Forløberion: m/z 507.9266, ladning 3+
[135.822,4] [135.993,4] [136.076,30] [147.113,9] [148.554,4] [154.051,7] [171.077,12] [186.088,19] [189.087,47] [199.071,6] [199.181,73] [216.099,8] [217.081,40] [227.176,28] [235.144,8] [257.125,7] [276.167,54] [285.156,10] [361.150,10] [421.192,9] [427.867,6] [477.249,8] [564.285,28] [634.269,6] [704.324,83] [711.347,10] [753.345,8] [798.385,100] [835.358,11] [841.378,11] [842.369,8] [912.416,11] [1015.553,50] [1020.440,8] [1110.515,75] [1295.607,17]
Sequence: LLANPTAHPDTDTR
Probability: 90%
Could also be: none
Molecular formula: C64H104N20O23 | Calculated monoisotopic mass: 1520.7583 Da | Precursor error: -0.2 ppm | From protein: Protein transport protein sec16 (LOC113494061, A0A7E5VI51) | Position in protein: 2027-2040 | Taxon: Trichoplusia ni | Measured neutral mass: 1520.758 Da | Termini: one end was not made by the enzyme | Order not shown by the fragments: A3-N4, P5-T6, P9-D12, T13-R14
Assignments:
m/z 186.088: internal-AN
m/z 189.087: internal-DT-CO
m/z 199.071: internal-DT-H2O
m/z 199.181: a2
m/z 217.081: internal-DT
m/z 227.176: b2
m/z 276.167: y2
m/z 421.192: y7++
m/z 704.324: y6
m/z 841.378: y7
m/z 912.416: y8
m/z 1110.515: y10
m/z 1295.607: y12

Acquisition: The study covers Spodoptera frugiperda and Trichoplusia ni. Sample details: strain: High Five; material: cells; extract: tryptic peptides, high pH reversed-phase prefractionated; method: MaxQuant Andromeda peak list, HCD FTMS. For digestion, trypsin was used. Note that fragments of known charge are reported as if singly charged.